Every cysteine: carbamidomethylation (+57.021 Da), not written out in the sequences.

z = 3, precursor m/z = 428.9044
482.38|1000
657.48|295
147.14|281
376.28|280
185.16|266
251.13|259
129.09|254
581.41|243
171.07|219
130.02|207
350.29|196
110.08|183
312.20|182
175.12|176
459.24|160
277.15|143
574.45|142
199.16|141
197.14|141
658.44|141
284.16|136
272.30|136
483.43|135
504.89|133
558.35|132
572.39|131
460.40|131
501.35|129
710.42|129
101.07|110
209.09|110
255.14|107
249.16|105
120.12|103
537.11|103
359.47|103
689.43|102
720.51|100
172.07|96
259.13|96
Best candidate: VLHVM(ox)DSQLVK
Posterior probability: 0.99
Mods: oxidation on M5
Chemical formula: C56H97N15O17S
Error: +0.5 ppm
Share of listed intensity explained: 19%
Cleavages seen: 6 of 10
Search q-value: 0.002
From protein: Uncharacterized protein (TGME49_221510, A0A125YPT9)
Position in protein: 87-97
Species: Toxoplasma gondii
Labelled peaks:
482.38|1000 "unassigned"
657.48|295 "unassigned"
147.14|281 "y1"
376.28|280 "unassigned"
185.16|266 "a2"
251.13|259 "unassigned"
129.09|254 "unassigned"
581.41|243 "unassigned"
171.07|219 "unassigned"
130.02|207 "unassigned"
350.29|196 "b3"
110.08|183 "Imm-H"
312.20|182 "unassigned"
175.12|176 "unassigned"
459.24|160 "unassigned"
277.15|143 "unassigned"
574.45|142 "y5"
199.16|141 "unassigned"
197.14|141 "unassigned"
658.44|141 "unassigned"
284.16|136 "unassigned"
272.30|136 "unassigned"
483.43|135 "unassigned"
504.89|133 "unassigned"
558.35|132 "unassigned"
572.39|131 "unassigned"
460.40|131 "unassigned"
501.35|129 "unassigned"
710.42|129 "unassigned"
101.07|110 "unassigned"
209.09|110 "unassigned"
255.14|107 "unassigned"
249.16|105 "unassigned"
120.12|103 "unassigned"
537.11|103 "y9^2"
359.47|103 "y3"
689.43|102 "y6"
720.51|100 "unassigned"
172.07|96 "unassigned"
259.13|96 "unassigned"

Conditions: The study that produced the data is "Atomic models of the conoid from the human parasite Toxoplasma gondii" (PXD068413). The sample under study is from Toxoplasma gondii. Cryo-EM structures of the Toxoplasma gondii conoid complexes were determined and conoid proteins identified. Proteomics of isolated conoid preparations (gel-separated, pooled sections) supported protein identification; a single run is deposited. Digestion of the proteins employed trypsin. Run on Orbitrap Eclipse. Fragments were measured at unit resolution, so match them within 0.5 m/z.